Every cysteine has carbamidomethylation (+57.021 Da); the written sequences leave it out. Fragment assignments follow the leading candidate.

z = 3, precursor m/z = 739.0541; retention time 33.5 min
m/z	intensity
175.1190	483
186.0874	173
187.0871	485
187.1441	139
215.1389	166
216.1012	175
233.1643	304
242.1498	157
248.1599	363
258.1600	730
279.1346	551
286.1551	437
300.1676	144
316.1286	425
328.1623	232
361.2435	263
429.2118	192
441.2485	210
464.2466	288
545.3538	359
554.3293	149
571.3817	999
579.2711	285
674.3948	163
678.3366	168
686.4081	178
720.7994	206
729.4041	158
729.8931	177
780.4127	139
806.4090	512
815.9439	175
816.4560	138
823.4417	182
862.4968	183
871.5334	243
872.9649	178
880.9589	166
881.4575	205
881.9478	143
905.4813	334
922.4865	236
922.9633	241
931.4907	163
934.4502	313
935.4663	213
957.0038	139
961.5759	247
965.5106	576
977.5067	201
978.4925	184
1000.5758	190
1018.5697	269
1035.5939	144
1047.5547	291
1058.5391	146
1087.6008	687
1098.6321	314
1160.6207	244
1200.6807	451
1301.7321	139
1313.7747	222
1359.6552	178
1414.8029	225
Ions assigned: 248.1599: y2 | 361.2435: y3 | 571.3817: y5 | 686.4081: y6 | 871.5334: y8 | 1000.5758: y9 | 1087.6008: y10 | 1200.6807: y11 | 1313.7747: y12 | 1414.8029: y13 | 815.9439: y15++ | 872.9649: y16++ | 965.5106: y18++ | 1058.5391: y19++ | 286.1551: b2 | 957.0038: y18-NH3++ | 258.1600: a2
Possible peptides:
* VWGQNSETLLSEGKDPILTK - 90%
Modifications: none; Calculated mass: 2214.1532 Da; Share of listed intensity explained: 36%; Source protein: Izumo sperm-egg fusion protein 1 isoform X1 (IZUMO1, A0A8U0RYE2); Location: 315-334; Stretches of unproven order: G3-Q4, S6-E7, G13-K14, P16-I17, T19-K20
Likely co-fragmented peptide: GAAGALLVYDITRR (2+), giving 175.1190: y1 | 328.1623: b5 | 441.2485: b6 | 545.3538: y4 | 554.3293: b7 | 816.4560: b9 | 823.4417: y6 | 931.4907: b10 | 1035.5939: y8

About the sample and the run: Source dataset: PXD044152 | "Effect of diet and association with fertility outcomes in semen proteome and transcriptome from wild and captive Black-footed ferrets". The sample under study is from Mustela nigripes. Conditions of this sample: material: semen (pooled by diet group); method: C18 nanoLC 60 min, Orbitrap Exploris 480, data-dependent acquisition. Cleaved with trypsin.